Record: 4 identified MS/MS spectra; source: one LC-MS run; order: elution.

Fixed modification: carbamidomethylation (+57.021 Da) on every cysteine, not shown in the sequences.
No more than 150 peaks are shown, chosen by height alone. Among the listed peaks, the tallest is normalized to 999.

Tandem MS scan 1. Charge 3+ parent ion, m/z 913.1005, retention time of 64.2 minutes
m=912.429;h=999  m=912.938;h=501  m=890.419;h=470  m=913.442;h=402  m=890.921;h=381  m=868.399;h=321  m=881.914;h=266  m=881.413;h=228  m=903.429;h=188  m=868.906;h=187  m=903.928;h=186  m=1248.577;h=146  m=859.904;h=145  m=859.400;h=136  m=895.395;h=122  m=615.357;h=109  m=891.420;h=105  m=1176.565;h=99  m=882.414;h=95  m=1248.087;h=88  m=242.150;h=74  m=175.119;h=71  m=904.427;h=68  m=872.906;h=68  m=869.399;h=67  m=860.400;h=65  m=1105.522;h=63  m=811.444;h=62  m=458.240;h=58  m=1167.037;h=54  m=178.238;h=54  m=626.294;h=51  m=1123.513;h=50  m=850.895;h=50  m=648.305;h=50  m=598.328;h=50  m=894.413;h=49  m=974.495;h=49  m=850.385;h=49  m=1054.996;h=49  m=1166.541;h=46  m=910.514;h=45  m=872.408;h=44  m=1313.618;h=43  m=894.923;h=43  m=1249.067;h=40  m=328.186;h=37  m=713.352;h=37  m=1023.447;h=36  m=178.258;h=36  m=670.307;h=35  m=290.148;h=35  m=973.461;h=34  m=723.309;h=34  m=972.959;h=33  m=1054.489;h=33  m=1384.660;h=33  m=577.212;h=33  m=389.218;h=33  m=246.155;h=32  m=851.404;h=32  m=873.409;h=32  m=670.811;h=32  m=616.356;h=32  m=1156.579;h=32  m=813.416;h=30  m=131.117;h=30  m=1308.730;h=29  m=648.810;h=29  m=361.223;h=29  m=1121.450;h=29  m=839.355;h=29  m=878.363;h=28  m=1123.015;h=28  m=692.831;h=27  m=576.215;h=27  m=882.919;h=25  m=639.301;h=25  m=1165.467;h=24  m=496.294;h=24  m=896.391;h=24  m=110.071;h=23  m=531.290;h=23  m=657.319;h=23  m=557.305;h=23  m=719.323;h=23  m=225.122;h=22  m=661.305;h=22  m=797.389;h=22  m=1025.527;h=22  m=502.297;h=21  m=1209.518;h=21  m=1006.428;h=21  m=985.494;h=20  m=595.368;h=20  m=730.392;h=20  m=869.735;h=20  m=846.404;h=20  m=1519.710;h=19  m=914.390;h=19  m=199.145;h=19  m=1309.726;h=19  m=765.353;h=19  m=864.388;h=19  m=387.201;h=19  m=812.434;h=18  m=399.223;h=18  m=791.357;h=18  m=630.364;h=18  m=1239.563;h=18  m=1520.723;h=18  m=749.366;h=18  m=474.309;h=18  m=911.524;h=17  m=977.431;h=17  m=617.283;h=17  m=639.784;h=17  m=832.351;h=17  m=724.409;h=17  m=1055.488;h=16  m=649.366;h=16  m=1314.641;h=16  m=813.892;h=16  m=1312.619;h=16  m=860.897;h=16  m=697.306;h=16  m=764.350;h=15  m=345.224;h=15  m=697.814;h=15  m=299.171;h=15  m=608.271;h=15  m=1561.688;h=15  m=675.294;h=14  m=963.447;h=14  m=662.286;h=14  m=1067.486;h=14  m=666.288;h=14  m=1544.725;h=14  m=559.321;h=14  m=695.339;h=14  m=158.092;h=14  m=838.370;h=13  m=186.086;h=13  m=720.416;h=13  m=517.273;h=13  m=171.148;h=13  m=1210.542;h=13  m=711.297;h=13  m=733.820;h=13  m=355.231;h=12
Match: IQYSHYGRPDYAEMDVSEVIHAR via the M+1 peak, 99%
Modifications: none
Backbone bonds with an ion: 15 of 22
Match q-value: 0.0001
Peak assignments:
- 1248.087: y21++
- 242.150: b2+
- 175.119: y1+
- 811.444: y7+
- 1167.037: y20++ iso1
- 1123.513: y19++ iso1
- 1054.996: y18++ iso1
- 1166.541: y20++
- 910.514: y8+
- 670.307: y12-NH3++
- 973.461: y17++ iso1
- 972.959: y17++
- 1054.489: y18++
- 246.155: y2+
- 670.811: y12-NH3++ iso1
- 1156.579: y10+
- 1123.015: y19++
- 496.294: y4+
- 110.071: immonium H
- 225.122: b2-NH3+
- 1025.527: y9+
- 595.368: y5+
- 1519.710: y13+
- 387.201: b3-H2O+
- 1239.563: y21-NH3++
- 1520.723: y13+ iso1
- 911.524: y8+ iso1
- 832.351: b7-NH3+
- 724.409: y6+
- 1055.488: y18++ iso2
- 963.447: b16++
- 158.092: y1-NH3+

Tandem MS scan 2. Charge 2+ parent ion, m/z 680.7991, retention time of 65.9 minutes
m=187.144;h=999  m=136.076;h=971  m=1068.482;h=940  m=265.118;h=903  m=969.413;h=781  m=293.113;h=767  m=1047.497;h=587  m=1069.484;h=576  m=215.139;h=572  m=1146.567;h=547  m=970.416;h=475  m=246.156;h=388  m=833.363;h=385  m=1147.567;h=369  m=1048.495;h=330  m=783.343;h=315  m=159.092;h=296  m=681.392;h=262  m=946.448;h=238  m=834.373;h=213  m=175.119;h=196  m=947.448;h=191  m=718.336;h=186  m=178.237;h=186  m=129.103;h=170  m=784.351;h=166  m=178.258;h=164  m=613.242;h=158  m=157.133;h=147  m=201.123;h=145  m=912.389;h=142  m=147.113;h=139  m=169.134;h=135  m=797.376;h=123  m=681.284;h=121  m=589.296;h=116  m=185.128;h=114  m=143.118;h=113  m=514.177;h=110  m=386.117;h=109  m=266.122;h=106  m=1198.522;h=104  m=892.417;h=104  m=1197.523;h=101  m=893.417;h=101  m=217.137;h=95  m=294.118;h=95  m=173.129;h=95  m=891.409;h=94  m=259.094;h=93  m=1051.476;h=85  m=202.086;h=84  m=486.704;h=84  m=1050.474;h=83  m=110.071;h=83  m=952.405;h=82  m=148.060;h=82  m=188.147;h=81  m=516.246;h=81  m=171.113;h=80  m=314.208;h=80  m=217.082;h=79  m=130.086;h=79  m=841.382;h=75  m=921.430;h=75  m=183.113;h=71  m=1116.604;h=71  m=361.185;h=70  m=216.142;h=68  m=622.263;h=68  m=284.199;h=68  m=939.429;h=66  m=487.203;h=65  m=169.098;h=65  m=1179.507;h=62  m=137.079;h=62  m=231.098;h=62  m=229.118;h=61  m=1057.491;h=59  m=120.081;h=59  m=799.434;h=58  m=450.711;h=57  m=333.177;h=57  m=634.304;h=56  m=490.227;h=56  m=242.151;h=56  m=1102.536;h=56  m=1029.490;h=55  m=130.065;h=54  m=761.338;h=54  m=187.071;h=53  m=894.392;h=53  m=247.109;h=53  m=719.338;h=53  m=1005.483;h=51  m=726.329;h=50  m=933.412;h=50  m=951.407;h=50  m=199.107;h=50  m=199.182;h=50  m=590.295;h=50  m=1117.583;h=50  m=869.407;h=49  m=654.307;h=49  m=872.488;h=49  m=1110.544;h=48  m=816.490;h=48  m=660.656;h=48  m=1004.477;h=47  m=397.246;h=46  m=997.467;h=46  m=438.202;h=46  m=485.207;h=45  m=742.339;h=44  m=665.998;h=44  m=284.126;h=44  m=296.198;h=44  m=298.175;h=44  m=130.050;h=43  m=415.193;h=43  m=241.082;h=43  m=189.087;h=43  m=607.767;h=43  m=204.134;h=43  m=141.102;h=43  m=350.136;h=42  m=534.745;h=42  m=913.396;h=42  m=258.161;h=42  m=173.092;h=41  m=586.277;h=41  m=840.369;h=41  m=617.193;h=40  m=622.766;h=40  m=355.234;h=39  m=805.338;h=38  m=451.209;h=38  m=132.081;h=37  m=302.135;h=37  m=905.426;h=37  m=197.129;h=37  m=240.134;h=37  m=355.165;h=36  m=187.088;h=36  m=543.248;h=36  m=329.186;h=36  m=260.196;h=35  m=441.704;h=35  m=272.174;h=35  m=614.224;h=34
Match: YEVGEGIVQSEE with a sodium ion in place of a proton (+21.982 Da) (unlocalised), 90%
Peak assignments:
- 136.076: immonium Y
- 1068.482: y10+
- 265.118: a2+
- 969.413: y9+
- 293.113: b2+
- 1069.484: y10+ iso1
- 970.416: y9+ iso1
- 783.343: y7+
- 784.351: y7+ iso1
- 613.242: y5+
- 912.389: y8+
- 514.177: y4+
- 386.117: y3+
- 266.122: a2+ iso1
- 1198.522: y11+ iso1
- 1197.523: y11+
- 294.118: b2+ iso1
- 1051.476: y10-H2O+ iso1
- 1050.474: y10-H2O+
- 148.060: y1+
- 1179.507: y11-H2O+
- 137.079: immonium Y iso1
- 726.329: y6+
- 951.407: y9-H2O+
- 130.050: y1-H2O+
- 913.396: y8+ iso1

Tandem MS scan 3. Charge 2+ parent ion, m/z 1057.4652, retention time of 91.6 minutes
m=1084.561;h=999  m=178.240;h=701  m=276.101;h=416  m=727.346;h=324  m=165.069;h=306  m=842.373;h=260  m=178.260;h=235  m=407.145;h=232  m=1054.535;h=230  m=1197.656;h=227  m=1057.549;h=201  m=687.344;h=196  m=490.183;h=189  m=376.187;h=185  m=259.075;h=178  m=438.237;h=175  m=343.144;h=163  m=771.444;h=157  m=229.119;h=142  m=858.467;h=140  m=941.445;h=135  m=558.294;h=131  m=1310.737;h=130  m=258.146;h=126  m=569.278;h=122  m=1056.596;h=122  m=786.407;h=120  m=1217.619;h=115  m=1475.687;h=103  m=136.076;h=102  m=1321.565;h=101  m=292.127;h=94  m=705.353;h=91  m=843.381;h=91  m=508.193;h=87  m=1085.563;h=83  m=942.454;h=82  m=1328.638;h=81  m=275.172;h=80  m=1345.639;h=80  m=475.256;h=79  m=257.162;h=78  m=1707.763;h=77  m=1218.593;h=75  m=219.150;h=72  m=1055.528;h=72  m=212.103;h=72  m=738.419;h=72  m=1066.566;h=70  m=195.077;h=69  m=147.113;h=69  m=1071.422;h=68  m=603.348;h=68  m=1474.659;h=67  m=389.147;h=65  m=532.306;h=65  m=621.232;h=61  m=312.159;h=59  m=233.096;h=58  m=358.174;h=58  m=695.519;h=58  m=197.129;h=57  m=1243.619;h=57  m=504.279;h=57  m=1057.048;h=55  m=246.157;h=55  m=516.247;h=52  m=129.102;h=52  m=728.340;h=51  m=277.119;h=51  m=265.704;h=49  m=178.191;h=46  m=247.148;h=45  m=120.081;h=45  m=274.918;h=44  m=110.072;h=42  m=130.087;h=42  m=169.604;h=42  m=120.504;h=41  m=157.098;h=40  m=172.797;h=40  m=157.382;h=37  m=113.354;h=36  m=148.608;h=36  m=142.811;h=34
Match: M[+15.9949]QMTMEQYLVDGTMYQK via the M+1 peak, 95%
Modifications: oxidation on M1
Backbone bonds with an ion: 12 of 16
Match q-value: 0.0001
Peak assignments:
- 276.101: b2+
- 727.346: y6+
- 842.373: y7+
- 407.145: b3+
- 1054.535: y9+
- 490.183: b4-H2O+
- 259.075: b2-NH3+
- 438.237: y3+
- 343.144: b3-CH4SO+
- 941.445: y8+
- 258.146: y2-NH3+
- 569.278: y4+
- 136.076: immonium Y
- 843.381: y7+ iso1
- 508.193: b4+
- 942.454: y8+ iso1
- 1328.638: y11-NH3+
- 275.172: y2+
- 1345.639: y11+
- 257.162: y2-H2O+
- 212.103: b2-CH4SO+
- 147.113: y1+
- 389.147: int MEQ
- 504.279: int QYLV
- 129.102: y1-H2O+
- 130.087: y1-NH3+

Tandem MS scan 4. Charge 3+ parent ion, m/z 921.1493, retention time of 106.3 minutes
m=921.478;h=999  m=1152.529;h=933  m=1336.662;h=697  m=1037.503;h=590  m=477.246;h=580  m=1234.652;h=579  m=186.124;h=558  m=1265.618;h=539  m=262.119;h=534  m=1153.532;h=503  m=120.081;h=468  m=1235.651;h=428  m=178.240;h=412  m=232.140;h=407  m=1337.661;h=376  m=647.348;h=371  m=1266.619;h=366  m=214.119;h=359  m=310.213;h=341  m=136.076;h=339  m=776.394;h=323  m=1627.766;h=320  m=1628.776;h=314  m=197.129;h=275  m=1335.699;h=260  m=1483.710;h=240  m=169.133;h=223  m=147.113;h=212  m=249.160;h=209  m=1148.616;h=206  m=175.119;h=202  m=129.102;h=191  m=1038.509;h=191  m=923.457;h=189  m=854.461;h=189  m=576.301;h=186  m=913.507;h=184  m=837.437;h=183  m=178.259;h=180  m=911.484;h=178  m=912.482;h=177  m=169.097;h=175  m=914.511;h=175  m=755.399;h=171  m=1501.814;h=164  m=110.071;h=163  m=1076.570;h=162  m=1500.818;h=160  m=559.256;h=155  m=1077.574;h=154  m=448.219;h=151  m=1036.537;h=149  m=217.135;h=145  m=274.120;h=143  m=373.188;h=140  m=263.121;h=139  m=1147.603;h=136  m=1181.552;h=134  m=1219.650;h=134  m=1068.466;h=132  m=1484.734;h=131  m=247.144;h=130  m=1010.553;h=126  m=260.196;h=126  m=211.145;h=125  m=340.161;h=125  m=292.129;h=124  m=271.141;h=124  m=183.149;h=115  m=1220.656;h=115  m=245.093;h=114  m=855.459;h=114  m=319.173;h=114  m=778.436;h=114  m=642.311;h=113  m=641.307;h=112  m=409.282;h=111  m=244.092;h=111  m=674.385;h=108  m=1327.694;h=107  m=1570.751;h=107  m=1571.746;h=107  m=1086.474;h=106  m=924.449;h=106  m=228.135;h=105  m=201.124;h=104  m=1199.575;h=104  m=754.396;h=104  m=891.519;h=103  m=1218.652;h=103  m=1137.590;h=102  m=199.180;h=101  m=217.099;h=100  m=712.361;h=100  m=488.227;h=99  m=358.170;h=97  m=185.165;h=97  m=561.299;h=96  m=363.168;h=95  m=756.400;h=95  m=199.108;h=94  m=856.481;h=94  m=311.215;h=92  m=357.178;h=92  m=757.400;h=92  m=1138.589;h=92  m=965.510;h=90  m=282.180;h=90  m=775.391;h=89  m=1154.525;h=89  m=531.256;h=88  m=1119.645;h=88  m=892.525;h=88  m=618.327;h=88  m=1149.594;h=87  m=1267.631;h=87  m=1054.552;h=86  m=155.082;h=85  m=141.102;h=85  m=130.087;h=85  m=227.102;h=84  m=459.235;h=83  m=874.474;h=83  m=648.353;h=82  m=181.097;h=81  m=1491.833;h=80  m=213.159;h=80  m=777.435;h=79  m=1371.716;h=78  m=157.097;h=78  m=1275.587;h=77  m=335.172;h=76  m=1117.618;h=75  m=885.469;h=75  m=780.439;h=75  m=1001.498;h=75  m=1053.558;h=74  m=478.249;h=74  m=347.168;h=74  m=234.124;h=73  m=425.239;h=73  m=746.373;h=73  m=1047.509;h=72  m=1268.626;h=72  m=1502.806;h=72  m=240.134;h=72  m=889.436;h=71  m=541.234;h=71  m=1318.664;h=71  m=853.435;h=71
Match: YLSGFTGDSGTLLITPTAQYLLTDGR via the M+1 peak, 90%
Modifications: none
Backbone bonds with an ion: 14 of 25
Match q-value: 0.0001
Peak assignments:
- 1234.652: y11+
- 120.081: immonium F
- 1235.651: y11+ iso1
- 232.140: y2+
- 136.076: immonium Y
- 1335.699: y12+
- 249.160: a2+
- 175.119: y1+
- 837.437: y7+
- 448.219: y4+
- 1036.537: y9+
- 1181.552: b12-H2O+
- 1068.466: b11-H2O+
- 674.385: y6+
- 1086.474: b11+
- 1199.575: b12+
- 1137.590: y10+
- 561.299: y5+
- 1138.589: y10+ iso1
- 965.510: y8+
- 347.168: y3+
- 1318.664: y12-NH3+

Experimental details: Material from Moorella thermoacetica ATCC 39073 was analysed. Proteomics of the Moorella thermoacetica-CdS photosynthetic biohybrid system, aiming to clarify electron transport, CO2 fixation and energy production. Sample conditions: strain: ATCC 39073. The protease here was trypsin. Mass spectrometer Orbitrap Fusion Lumos, fragmentation HCD.